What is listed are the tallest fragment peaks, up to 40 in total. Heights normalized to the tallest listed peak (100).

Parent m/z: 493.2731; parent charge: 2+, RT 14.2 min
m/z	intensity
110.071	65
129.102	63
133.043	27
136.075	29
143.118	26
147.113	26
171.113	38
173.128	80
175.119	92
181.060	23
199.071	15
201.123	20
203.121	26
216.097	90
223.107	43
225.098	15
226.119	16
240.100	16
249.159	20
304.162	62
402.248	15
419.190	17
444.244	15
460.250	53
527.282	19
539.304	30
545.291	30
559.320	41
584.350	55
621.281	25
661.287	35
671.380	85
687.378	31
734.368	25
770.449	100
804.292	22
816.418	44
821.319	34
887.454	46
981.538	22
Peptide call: SQVSPQALR
Certainty: secure
PTMs: none
Formula: C41H72N14O14
Mass error: -3.6 ppm
Explained intensity: 28%
Protein: Integrin beta (ITGB4, E1B864)
Order taken from the database: S1-Q2, P5-L8
Identified fragments: 175.119 [y1] | 584.350 [y5] | 671.380 [y6] | 770.449 [y7] | 216.097 [b2] | 199.071 [b2-NH3]

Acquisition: The sample was obtained from Bos taurus. Sample conditions: strain: Holstein; material: rumen epithelium. enzyme=trypsin. Recorded with HCD fragmentation (instrument: Q Exactive HF).